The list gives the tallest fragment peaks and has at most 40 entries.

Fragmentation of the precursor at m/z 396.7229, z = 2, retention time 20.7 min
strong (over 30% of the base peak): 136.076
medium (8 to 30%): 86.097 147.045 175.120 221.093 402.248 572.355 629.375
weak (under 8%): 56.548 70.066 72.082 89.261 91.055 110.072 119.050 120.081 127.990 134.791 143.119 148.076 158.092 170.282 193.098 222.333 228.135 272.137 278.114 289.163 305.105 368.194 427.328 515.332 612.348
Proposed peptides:
1) YGGLLNR: near certain
Mods: none | Mass error: +2.8 ppm | Explained intensity: 81% | Source protein: beta-glucosidase (SMACR_02293, A0A8S8ZHS7) | Residues: 131-137 | Organism: Sordaria macrospora | Stretches of unproven order: none
Fragment ions: 175.120 y_1, 289.163 y_2, 402.248 y_3, 515.332 y_4, 572.355 y_5, 629.375 y_6, 221.093 b_2, 278.114 b_3, 158.092 y_1-NH3, 272.137 y_2-NH3, 612.348 y_6-NH3, 193.098 a_2, 228.135 int LN, 86.097 immonium L/I, 136.076 immonium Y

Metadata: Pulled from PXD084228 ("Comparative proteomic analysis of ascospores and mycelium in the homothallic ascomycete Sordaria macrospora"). The sample was obtained from Sordaria macrospora. Experimental condition: genotype: wild type; medium: SWG medium. Protease: trypsin. The peptide ions were fragmented by HCD; the mass spectrometer was Q Exactive HF.